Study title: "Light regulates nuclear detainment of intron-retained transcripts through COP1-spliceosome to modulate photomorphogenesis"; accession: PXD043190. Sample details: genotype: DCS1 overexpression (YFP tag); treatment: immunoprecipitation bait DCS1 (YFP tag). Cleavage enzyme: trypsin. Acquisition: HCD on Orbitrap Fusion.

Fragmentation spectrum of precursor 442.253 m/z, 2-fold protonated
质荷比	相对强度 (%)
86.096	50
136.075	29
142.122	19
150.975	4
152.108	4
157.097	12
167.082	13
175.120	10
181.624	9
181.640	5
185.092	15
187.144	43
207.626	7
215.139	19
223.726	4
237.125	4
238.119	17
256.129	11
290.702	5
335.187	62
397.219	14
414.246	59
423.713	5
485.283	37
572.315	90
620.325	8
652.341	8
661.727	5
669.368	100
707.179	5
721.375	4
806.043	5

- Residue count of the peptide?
  9 residues long.

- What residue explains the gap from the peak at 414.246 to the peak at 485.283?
  Gap of 71.037 observed, consistent with residue mass 71.037 for alanine (A).

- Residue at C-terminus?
  It is arginine (R).

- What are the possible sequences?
  ITPSAPAAR
Posterior probability: 0.99

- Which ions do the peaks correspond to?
  L/I immonium: 86.096
int PS-CO: 157.097
int PS-H2O: 167.082
y1: 175.120
int PS: 185.092
a2: 187.144
y4++: 207.626
b2: 215.139
int PSA-H2O: 238.119
int PSA: 256.129
y7++: 335.187
y4-NH3: 397.219
y4: 414.246
y5: 485.283
y6: 572.315
y7-NH3: 652.341
y7: 669.368